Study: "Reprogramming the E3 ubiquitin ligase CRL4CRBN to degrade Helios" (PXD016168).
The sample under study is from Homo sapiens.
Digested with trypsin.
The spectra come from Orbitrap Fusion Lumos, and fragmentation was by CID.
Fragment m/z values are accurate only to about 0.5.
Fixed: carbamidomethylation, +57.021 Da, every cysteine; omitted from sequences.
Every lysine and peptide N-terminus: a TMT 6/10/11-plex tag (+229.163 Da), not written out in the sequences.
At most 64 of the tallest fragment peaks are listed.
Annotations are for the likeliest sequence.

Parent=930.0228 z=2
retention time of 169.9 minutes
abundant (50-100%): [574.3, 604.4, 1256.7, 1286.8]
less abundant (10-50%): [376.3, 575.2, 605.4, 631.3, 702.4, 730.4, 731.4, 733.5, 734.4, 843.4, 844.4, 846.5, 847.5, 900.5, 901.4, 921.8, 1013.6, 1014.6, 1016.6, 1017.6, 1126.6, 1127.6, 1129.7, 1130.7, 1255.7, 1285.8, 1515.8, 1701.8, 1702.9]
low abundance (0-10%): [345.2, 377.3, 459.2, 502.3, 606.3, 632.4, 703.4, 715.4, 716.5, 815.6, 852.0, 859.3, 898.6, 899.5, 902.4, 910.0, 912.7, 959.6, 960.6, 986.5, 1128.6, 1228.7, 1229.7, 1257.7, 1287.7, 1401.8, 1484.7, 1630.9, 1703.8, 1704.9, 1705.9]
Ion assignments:
| m/z | ion |
|---|---|
| 376.3 | y1 |
| 604.4 | y3 |
| 733.5 | y4 |
| 846.5 | y5 |
| 959.6 | y6 |
| 1016.6 | y7 |
| 1129.7 | y8 |
| 1228.7 | y9 |
| 1285.8 | y10 |
| 345.2 | b1 |
| 459.2 | b2 |
| 574.3 | b3 |
| 631.3 | b4 |
| 730.4 | b5 |
| 843.4 | b6 |
| 900.5 | b7 |
| 1013.6 | b8 |
| 1126.6 | b9 |
| 1255.7 | b10 |
| 715.4 | y4-H2O |
| 716.5 | y4-NH3 |
| 702.4 | a5 |
| 921.8 | precursor-NH3^2+ |
| 377.3 | y1 iso1 |
| 575.2 | b3 iso1 |
| 605.4 | y3 iso1 |
| 632.4 | b4 iso1 |
| 734.4 | y4 iso1 |
| 1229.7 | y9 iso1 |
Candidate: DNN(+0.98)GVIGLLEPMK (98%)
Mass error: +1.9 ppm
Backbone bonds with an ion: 11 of 12
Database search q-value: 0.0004
From protein: Regulator of chromosome condensation (RCC1, P18754)
Position in protein: 148-160
Protein's organism: Homo sapiens
Neutral mass: 1858.031 Da